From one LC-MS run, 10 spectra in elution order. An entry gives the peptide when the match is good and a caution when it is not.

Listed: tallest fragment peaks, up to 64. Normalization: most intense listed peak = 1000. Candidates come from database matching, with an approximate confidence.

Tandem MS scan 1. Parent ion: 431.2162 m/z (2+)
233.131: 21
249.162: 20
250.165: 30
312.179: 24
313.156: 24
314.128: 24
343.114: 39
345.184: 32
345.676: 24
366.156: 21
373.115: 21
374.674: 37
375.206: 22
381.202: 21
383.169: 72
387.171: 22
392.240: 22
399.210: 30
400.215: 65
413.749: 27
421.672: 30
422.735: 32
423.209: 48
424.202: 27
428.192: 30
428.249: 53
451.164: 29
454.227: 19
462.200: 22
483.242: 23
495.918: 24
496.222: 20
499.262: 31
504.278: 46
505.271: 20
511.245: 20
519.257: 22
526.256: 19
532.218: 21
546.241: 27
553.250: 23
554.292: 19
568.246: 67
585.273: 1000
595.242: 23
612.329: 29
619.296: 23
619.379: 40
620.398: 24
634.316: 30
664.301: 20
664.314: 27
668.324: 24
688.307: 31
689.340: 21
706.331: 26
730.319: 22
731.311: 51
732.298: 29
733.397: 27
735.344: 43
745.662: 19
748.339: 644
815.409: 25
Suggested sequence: IYGESHR - 0.55
Fragment annotation: 312.179 [y2], 399.210 [y3], 585.273 [y5], 748.339 [y6], 374.674 [y6(2+)], 381.202 [y3-18], 568.246 [y5-17], 730.319 [y6-18], 731.311 [y6-17], 366.156 [y6-17(2+)], 249.162 [a2]

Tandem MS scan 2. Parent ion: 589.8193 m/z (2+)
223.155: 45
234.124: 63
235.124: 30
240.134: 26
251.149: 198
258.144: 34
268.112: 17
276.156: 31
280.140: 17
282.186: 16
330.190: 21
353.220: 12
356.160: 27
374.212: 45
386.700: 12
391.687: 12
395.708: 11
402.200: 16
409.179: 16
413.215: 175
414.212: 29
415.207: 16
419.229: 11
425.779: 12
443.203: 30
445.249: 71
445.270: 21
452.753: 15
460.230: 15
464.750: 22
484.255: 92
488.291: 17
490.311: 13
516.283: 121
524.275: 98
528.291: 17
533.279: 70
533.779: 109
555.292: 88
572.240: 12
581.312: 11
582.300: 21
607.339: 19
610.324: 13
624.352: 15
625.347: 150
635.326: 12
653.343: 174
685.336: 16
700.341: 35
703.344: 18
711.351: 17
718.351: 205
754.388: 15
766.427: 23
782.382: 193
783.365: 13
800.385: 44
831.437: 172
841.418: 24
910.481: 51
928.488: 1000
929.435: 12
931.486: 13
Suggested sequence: unassigned

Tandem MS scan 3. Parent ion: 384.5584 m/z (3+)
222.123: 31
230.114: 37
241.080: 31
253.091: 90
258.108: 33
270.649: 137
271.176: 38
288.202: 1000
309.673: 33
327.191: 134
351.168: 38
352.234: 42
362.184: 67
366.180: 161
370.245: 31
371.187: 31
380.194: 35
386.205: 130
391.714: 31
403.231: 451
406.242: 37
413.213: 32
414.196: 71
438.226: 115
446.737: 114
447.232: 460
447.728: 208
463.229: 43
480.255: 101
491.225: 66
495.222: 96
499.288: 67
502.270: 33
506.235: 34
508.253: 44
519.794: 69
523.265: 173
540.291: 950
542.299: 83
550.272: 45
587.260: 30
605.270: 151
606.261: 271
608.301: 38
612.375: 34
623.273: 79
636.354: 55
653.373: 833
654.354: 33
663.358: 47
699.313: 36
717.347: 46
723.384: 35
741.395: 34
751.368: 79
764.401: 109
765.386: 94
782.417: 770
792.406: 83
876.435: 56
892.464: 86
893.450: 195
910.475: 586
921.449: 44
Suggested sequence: LKQEIHDLR - 0.98
Chemical formula: C50H86N16O15
Calculated monoisotopic mass: 1150.6459 Da
Precursor error: +6.5 ppm
Share of listed intensity explained: 76%
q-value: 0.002
Fragment annotation: 288.202 [y2], 403.231 [y3], 540.291 [y4], 270.649 [y4(2+)], 653.373 [y5], 327.191 [y5(2+)], 782.417 [y6], 391.714 [y6(2+)], 910.475 [y7], 519.794 [y8(2+)], 370.245 [b3], 499.288 [b4], 612.375 [b5], 271.176 [y2-17], 386.205 [y3-17], 523.265 [y4-17], 636.354 [y5-17], 764.401 [y6-18], 765.386 [y6-17], 892.464 [y7-18], 893.450 [y7-17], 446.737 [y7-18(2+)], 447.232 [y7-17(2+)], 352.234 [b3-18], 230.114 [int. QE-28], 258.108 [int. QE], 362.184 [int. EIH-18], 366.180 [int. IHD], 380.194 [int. EIH], 495.222 [int. EIHD], 508.253 [int. QEIH]

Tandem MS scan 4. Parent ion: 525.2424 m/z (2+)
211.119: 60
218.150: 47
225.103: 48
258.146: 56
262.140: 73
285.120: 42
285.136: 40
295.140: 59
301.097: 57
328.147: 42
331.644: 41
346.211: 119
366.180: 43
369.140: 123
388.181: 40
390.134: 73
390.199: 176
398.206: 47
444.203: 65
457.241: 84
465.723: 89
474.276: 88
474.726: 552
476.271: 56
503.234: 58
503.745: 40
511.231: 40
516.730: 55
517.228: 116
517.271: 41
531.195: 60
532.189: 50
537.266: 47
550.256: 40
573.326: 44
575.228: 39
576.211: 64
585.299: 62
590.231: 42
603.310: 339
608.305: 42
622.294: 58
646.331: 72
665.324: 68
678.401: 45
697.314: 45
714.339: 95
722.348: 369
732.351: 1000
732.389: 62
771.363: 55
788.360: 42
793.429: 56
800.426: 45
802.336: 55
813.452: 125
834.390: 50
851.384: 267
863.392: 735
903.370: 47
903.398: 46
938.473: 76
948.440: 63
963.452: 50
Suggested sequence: WMEEQAQK - 0.98
Chemical formula: C45H68N12O15S
Calculated monoisotopic mass: 1048.4648 Da
Precursor error: +5.2 ppm
Share of listed intensity explained: 41%
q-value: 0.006
Fragment annotation: 346.211 [y3], 474.276 [y4], 603.310 [y5], 732.351 [y6], 863.392 [y7], 576.211 [b4], 903.370 [b7], 258.146 [y2-17], 457.241 [y4-17], 585.299 [y5-18], 714.339 [y6-18], 516.730 [parent-17(2+)], 390.134 [int. MEE]

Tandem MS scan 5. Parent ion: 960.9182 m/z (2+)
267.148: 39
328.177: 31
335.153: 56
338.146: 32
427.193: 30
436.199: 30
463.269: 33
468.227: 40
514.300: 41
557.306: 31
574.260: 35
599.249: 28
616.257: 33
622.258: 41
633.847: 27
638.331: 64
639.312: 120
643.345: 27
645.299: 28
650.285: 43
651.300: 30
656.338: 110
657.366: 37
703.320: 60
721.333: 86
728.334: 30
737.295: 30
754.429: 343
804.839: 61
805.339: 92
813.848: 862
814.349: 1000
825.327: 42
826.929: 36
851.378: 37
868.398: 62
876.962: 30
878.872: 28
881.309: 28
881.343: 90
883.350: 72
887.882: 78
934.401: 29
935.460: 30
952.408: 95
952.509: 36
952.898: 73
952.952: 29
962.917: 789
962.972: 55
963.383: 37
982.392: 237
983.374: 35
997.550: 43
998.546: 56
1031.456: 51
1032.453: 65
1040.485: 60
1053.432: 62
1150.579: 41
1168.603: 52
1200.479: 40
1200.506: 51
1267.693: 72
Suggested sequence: C[Carbamidomethyl]IGSM[Oxidation]RFAC[Carbamidomethyl]EEKTC[Carbamidomethyl]R - 0.55
Fragment annotation: 335.153 [y2], 436.199 [y3], 982.392 [y7], 1053.432 [y8], 1200.506 [y9], 805.339 [y6-17], 952.408 [parent-17(2+)]

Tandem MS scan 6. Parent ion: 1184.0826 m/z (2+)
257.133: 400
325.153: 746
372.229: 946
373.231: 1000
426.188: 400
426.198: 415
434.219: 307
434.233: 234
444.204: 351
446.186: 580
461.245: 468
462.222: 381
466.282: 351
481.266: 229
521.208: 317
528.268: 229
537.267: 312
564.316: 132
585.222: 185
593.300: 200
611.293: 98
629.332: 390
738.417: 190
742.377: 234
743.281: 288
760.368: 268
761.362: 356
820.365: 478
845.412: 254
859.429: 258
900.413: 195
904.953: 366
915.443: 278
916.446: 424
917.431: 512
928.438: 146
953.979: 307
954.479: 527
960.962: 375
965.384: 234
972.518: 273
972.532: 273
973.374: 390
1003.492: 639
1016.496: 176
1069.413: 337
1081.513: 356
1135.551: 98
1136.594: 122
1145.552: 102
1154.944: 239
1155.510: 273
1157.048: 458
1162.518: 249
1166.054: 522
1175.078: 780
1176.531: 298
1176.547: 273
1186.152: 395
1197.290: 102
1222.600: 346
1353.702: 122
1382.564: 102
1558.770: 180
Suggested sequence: SNTSTPTNLTQSYIVC[Carbamidomethyl]EVPQK - 0.65
Fragment annotation: 372.229 [y3], 760.368 [y6], 859.429 [y7], 972.518 [y8], 1222.600 [y10], 916.446 [b9], 1145.552 [b11], 1175.078 [parent-18(2+)]

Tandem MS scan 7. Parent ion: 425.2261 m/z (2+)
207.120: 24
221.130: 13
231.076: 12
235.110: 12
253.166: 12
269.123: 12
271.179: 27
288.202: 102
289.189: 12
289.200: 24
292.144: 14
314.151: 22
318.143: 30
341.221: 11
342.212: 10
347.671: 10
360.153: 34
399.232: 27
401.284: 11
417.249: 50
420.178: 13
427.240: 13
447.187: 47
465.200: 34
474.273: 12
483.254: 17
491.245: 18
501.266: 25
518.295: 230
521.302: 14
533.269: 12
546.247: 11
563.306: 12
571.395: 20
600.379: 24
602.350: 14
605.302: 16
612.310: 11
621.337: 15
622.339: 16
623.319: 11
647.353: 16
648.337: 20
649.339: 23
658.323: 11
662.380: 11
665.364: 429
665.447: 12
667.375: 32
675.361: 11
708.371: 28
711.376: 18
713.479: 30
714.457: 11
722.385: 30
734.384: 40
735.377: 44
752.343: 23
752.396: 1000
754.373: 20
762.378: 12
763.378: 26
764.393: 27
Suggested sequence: no reliable match

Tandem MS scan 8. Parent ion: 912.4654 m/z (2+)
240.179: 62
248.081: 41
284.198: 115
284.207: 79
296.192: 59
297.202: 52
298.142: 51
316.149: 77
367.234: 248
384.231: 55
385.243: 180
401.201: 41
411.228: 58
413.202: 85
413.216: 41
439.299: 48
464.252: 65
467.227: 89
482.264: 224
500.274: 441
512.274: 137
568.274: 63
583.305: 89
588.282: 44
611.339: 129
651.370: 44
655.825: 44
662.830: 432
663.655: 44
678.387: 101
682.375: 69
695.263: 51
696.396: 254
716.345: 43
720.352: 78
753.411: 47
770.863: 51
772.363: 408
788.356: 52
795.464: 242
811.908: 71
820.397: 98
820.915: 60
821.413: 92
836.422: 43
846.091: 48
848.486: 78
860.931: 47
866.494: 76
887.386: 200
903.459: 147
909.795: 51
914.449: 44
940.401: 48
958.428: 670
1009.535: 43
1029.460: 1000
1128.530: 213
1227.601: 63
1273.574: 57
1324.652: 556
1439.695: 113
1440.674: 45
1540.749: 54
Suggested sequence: unassigned

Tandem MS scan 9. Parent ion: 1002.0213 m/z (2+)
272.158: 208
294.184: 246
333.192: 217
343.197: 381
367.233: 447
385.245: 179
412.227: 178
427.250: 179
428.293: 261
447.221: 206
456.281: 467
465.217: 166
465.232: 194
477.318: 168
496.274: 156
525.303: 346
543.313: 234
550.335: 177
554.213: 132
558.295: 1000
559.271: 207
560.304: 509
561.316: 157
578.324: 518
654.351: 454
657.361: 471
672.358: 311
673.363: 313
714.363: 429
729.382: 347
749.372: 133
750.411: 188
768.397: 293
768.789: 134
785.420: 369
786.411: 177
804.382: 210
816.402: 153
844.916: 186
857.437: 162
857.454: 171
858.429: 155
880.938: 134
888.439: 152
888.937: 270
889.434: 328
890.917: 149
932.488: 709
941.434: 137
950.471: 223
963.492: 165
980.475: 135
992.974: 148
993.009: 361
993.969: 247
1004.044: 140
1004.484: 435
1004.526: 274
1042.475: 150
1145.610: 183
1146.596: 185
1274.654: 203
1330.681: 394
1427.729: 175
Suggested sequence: IISAASEGGANVFQVTYFK via the M+1 peak - 0.90
Chemical formula: C92H140N22O28
Calculated monoisotopic mass: 2001.0207 Da
Share of listed intensity explained: 53%
Fragment annotation: 294.184 [y2], 558.295 [y4], 657.361 [y5], 785.420 [y6], 932.488 [y7], 1145.610 [y9], 1330.681 [y12], 844.916 [y16(2+)], 888.439 [y17(2+)], 385.245 [b4], 456.281 [b5], 543.313 [b6], 672.358 [b7], 729.382 [b8], 786.411 [b9], 857.437 [b10], 367.233 [b4-18], 525.303 [b6-18], 654.351 [b7-18], 768.397 [b9-18], 1427.729 [b15-17], 993.009 [parent-17(2+)], 343.197 [int. ISAA], 673.363 [b7 13C], 888.937 [y17(2+) 13C], 889.434 [y17(2+) 13C2]

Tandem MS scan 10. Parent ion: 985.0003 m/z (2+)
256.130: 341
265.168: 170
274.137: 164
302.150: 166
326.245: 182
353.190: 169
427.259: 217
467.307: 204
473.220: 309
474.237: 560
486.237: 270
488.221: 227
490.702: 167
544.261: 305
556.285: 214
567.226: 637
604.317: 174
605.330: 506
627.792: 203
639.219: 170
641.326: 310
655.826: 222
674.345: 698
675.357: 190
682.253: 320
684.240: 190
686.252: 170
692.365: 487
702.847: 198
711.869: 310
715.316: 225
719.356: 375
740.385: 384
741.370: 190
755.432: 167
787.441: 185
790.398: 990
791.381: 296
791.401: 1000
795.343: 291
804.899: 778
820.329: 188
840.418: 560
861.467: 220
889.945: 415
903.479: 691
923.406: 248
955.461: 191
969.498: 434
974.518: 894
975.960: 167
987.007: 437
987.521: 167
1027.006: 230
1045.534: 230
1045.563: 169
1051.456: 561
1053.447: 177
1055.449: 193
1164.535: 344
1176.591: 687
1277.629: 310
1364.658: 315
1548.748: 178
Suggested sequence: unidentified

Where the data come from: Organism of origin: Adineta vaga. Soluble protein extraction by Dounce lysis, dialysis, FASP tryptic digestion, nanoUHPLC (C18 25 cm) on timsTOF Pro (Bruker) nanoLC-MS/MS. The proteins underwent trypsin digestion. Measured on timsTOF Pro.